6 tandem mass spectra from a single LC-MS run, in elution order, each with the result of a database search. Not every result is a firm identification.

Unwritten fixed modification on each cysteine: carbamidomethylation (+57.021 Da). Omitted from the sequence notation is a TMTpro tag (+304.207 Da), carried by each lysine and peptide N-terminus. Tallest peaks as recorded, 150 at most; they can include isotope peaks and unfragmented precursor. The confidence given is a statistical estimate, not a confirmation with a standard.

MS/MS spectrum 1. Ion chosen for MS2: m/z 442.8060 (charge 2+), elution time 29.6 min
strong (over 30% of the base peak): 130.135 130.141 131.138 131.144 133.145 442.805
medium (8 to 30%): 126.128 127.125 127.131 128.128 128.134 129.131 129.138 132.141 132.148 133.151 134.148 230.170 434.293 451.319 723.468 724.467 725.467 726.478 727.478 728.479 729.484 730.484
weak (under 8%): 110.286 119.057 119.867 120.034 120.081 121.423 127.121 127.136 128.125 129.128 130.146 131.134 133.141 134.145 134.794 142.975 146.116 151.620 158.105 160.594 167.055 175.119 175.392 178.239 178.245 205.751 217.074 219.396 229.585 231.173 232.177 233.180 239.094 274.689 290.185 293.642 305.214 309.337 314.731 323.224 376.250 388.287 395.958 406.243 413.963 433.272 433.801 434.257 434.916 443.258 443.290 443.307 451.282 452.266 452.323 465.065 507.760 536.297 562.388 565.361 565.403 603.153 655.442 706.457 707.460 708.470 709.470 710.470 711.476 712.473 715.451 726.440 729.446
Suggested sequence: unidentified

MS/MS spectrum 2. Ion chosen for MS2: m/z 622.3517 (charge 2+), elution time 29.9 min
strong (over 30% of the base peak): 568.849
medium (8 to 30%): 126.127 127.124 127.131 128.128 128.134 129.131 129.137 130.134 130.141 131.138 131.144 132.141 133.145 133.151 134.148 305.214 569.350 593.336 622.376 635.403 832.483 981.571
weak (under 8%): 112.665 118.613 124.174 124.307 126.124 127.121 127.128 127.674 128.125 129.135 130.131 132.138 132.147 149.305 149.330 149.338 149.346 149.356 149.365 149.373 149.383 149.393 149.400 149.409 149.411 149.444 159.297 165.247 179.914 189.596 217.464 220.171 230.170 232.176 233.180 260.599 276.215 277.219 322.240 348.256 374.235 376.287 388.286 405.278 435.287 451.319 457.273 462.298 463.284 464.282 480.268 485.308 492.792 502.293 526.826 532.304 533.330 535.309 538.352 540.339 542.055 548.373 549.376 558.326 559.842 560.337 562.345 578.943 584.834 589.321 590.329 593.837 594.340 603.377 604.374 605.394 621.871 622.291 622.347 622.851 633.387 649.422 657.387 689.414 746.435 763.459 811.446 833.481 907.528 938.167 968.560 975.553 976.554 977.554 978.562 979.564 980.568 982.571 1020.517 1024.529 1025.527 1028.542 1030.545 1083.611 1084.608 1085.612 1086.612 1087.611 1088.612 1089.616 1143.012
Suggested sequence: none found

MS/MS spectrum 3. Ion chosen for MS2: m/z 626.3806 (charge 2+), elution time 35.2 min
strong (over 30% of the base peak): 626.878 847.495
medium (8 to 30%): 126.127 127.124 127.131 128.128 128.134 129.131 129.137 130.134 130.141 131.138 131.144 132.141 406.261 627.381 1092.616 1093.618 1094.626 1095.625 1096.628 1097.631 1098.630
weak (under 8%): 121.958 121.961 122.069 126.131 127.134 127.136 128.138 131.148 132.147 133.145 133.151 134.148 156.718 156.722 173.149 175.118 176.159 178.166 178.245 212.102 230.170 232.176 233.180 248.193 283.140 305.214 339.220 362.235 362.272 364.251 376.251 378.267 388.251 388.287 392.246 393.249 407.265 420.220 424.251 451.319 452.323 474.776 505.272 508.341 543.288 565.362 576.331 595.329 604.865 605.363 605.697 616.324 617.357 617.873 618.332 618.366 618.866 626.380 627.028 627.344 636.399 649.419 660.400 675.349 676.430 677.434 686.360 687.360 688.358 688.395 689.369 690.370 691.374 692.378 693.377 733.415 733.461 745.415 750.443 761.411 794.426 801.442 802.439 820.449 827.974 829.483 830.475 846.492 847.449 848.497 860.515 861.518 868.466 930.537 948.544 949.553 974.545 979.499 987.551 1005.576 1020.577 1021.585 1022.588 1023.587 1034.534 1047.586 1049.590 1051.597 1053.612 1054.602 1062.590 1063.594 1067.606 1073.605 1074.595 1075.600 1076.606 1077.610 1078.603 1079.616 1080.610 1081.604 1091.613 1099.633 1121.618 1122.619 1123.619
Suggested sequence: SPSAPGK
Chance of being right: 25%
Runners-up: n/a
What each peak is: reporter 130.141; reporter 131.144; reporter 131.138; reporter 126.127; reporter 132.141; reporter 128.128; reporter 127.131; reporter 127.124; reporter 129.131; reporter 128.134; reporter 130.134; reporter 129.137; reporter 133.145; reporter 134.148; reporter 133.151; reporter 132.147; whole tag 305.214; parent-NH3²⁺ 617.873; y1 451.319; b1 392.246; y2 508.341; parent²⁺ 626.380; y4 676.430; y6 860.515; b1+i 393.249; b3 576.331; y1+i 452.323; a1 364.251; reporter 131.148; reporter 127.136; b6 801.442; reporter 128.138; reporter 126.131; reporter 127.134

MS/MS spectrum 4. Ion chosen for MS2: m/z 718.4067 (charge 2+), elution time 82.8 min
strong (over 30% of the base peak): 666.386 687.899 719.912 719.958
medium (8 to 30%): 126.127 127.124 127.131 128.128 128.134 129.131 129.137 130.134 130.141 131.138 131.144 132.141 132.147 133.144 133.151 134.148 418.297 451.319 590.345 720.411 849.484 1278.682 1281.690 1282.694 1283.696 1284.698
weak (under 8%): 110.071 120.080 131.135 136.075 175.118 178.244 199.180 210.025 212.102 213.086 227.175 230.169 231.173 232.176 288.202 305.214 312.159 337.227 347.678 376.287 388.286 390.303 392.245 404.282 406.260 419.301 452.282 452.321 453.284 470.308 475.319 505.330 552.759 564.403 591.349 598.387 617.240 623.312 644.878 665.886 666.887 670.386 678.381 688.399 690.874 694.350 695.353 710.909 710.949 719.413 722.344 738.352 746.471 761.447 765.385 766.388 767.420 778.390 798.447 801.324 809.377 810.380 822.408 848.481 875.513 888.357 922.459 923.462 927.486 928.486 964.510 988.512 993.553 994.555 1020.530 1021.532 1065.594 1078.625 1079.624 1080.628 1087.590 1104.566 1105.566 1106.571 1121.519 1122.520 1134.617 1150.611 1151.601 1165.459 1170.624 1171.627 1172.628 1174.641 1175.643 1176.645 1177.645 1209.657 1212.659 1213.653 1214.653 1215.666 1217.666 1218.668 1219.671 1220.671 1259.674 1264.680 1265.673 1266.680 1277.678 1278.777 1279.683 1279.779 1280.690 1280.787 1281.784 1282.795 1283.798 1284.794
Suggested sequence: unidentified

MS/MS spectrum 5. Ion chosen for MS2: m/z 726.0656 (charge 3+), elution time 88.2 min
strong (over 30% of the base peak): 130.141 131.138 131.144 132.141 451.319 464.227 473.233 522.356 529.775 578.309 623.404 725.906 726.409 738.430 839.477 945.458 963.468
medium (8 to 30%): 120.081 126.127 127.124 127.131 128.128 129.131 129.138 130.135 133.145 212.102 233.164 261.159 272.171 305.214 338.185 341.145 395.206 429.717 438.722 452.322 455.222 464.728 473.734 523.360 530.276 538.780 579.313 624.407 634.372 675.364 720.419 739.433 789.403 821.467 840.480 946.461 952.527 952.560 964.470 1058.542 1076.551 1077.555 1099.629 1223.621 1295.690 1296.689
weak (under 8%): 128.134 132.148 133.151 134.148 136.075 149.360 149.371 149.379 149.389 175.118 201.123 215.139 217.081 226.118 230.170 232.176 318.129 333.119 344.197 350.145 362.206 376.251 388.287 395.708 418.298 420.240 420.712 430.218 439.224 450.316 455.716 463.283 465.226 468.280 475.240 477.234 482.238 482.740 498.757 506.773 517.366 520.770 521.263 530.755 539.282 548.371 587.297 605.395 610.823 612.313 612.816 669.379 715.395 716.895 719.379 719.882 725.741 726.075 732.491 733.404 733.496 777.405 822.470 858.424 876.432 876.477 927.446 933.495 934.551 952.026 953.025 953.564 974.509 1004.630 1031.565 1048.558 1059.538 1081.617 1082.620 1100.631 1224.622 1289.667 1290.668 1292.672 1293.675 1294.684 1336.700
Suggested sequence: unknown

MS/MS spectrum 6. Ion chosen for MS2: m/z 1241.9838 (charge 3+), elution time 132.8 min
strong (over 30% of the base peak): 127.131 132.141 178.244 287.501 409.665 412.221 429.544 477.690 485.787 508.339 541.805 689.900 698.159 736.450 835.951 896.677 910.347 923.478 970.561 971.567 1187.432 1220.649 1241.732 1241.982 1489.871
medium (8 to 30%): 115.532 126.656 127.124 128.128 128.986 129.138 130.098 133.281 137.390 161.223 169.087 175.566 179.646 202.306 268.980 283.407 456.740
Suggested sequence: not identified

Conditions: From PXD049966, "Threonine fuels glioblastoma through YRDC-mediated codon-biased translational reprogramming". The sample derives from Homo sapiens. Conditions of this sample: strain: GSC456; material: glioblastoma stem cells; health: glioblastoma; fraction: 04. Protease for the digest: trypsin. Instrument: Orbitrap Fusion Lumos (fragmentation by HCD).